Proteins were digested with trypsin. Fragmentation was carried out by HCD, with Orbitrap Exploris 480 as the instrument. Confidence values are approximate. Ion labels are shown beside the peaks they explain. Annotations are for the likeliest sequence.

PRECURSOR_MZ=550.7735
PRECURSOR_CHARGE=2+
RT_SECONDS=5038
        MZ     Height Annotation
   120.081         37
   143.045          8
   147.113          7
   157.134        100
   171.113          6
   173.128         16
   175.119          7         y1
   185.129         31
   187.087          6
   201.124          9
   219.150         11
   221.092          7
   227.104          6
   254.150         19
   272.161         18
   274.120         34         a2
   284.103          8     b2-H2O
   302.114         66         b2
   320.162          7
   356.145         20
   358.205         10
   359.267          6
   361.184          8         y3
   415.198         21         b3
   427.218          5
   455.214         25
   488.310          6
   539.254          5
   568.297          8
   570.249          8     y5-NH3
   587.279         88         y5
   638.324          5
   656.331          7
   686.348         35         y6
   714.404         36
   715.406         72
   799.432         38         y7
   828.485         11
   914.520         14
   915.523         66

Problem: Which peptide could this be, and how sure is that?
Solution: DWLVPEGER [0.99]

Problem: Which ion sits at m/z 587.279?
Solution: m/z 587.279 is identified as y5, representing the last 5 residues (PEGER), charge 1+.

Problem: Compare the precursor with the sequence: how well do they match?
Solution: Calculated m/z 550.7722 implies an error of +2.4 ppm.

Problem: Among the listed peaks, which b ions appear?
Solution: b2 and b3.

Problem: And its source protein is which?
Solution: Glutathione S-transferase rho (gstr, Q1L907), residues 120 to 128.